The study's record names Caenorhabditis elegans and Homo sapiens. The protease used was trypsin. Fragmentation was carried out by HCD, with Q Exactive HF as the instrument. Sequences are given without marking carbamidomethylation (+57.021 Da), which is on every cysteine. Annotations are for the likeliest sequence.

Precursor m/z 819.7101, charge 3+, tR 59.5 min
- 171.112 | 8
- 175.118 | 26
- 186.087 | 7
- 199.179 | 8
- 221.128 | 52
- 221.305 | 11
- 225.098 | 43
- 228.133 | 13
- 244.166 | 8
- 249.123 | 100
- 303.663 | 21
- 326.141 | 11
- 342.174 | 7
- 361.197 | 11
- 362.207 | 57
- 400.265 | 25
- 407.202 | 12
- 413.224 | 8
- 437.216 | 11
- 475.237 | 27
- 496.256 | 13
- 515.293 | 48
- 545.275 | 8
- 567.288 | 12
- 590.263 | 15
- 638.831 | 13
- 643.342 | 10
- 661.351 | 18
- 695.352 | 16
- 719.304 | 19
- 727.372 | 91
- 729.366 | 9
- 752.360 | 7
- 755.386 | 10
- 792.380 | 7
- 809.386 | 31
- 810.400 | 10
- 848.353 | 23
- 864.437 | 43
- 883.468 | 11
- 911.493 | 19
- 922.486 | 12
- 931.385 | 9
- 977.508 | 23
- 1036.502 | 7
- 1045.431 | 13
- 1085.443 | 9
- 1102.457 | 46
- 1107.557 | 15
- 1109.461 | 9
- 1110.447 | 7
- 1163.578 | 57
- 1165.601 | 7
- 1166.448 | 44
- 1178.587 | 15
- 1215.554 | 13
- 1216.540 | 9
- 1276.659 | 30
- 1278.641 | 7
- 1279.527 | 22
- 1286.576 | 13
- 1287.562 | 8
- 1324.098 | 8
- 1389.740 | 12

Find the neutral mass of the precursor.
2456.108 Da, the result of (m/z minus 1.00728) times 3.

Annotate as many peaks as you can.
ion	m/z
y1	175.12
b2	225.10
int(GGI)	228.13
b3	326.14
int(GGIN)	342.17
y2	361.20
b4-H2O	407.20
y3	475.24
b5	496.26
b12-H2O^2+	545.28
b6	567.29
y4	590.26
b7	695.35
y5	719.30
b8	752.36
b9	809.39
y6	848.35
b10	922.49
y7-CH4SO	931.39
b11	1036.50
y8-CH4SO	1045.43
y9-CH4SO	1102.46
b12	1107.56
y9	1166.45
b13	1178.59
y10	1279.53
y11-CH4SO	1286.58

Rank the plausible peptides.
SHTVAAQGGINAALGNM[Oxidation]EEDNWR
Probability correct: 99%
Apparently also in the isolation window: TFIIGELHPDDRPK (2+), giving y2 244.17, b2 249.12, b3 362.21, y3 400.27, y4 515.29, b6 661.35, y6 727.37, b8 911.49, y8 977.51, y10 1163.58, y11 1276.66, y12 1389.74